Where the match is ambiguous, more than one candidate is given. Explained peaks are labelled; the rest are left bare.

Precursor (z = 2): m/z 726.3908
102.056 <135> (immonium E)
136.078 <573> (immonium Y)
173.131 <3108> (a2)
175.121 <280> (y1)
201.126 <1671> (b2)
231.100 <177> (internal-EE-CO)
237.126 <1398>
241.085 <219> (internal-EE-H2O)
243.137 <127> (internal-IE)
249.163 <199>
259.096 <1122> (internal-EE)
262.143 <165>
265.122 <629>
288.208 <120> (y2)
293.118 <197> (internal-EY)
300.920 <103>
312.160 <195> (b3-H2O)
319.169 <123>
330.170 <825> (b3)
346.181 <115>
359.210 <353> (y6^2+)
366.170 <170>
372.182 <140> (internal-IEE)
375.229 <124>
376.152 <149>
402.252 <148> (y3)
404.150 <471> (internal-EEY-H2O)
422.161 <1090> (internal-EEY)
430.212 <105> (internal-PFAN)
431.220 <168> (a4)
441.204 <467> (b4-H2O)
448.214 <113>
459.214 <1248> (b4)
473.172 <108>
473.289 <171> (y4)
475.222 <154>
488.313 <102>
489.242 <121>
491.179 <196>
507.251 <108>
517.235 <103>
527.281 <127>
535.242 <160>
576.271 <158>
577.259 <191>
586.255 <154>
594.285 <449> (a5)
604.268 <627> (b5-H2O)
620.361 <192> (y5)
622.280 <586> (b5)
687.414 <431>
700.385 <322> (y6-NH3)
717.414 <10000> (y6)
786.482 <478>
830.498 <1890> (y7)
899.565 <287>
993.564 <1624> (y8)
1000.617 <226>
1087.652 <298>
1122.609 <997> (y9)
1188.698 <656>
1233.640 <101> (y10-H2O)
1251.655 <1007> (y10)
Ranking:
  SIEEYIPFANLR - 0.99
PTMs: none | Formula: C67H102N16O20 | Calculated mass: 1450.7456 Da | Mass error: +14.7 ppm | Cleavages seen: 10 of 11 | From protein: Small ribosomal subunit protein uS9 (rpsI, A0AB35FZT5) | Position in protein: 35-46 | Protein's organism: Leuconostoc gelidum | Neutral mass: 1450.767 Da
Apparently also in the isolation window: TYTSTLVAQLLDK, charge 2, m/z 726.91; its peaks: 262.14 y2 | 265.12 b2 | 366.17 b3 | 375.23 y3 | 488.31 y4 | 687.41 y6 | 786.48 y7 | 899.57 y8 | 1000.62 y9 | 1087.65 y10 | 1188.70 y11

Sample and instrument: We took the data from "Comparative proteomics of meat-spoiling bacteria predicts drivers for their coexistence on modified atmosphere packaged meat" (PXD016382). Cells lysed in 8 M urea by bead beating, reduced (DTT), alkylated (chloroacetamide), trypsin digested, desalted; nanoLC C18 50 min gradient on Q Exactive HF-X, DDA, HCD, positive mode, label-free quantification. Conditions of this sample: material: bacterial cells; medium: meat simulation medium; time: exponential growth phase. The protein sample was treated with trypsin for digestion. Precursors were fragmented using HCD; instrument: Q Exactive HF-X.